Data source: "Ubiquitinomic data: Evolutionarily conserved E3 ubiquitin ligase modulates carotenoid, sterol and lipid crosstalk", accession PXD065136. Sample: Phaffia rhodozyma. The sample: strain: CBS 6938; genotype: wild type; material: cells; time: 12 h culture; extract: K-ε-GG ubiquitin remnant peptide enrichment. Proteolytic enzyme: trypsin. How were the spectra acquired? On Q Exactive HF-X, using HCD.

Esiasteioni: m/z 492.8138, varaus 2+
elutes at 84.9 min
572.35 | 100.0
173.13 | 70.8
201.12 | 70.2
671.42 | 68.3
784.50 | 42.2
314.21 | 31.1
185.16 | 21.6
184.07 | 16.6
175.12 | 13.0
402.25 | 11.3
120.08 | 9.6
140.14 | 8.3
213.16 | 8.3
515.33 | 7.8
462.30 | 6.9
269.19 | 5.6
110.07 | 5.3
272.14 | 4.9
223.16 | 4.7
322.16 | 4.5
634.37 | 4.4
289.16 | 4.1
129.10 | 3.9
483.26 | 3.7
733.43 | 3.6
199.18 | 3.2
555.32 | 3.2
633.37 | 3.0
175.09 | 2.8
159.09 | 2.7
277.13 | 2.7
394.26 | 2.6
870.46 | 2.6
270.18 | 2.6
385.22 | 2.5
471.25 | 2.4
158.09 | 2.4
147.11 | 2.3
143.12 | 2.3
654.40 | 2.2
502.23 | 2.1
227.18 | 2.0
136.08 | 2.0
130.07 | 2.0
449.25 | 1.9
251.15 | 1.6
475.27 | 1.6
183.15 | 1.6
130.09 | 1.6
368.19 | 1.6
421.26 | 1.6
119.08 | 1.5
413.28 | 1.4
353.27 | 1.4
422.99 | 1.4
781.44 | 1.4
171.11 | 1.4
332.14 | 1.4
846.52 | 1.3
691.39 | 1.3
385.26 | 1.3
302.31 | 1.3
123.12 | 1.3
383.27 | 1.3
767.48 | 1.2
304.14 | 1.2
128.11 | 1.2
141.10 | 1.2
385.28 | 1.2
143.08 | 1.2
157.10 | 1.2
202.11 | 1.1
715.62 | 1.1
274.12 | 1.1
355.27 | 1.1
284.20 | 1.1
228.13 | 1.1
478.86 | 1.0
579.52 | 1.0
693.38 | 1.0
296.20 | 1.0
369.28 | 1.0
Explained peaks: 129.10: int. VG-CO, 143.12: int. GL-CO, 157.10: int. VG, 158.09: y1-NH3, 171.11: int. GL, 173.13: a2, 175.12: y1, 185.16: int. LV-CO, 199.18: int. LL-CO, 201.12: b2, 213.16: int. LV, 227.18: int. LL, 228.13: int. LN, 270.18: int. LVG, 272.14: y2-NH3, 284.20: int. GLL, 289.16: y2, 296.20: b3-H2O, 314.21: b3, 383.27: int. LLVG, 385.22: y3-NH3, 385.28: a4, 402.25: y3, 413.28: b4, 515.33: y4, 555.32: y5-NH3, 572.35: y5, 654.40: y6-NH3, 671.42: y6, 767.48: y7-NH3, 784.50: y7
Best candidate: SLLVGLLNR
Certainty: 0.99
Modified residues: none | Formula: C44H81N13O12 | Calculated mass: 983.6128 Da | Explained intensity: 78% | Backbone bonds with an ion: 7 of 8 | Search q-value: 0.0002 | Precursor neutral mass: 983.613 Da | Residues whose order the peaks leave open: S1-L2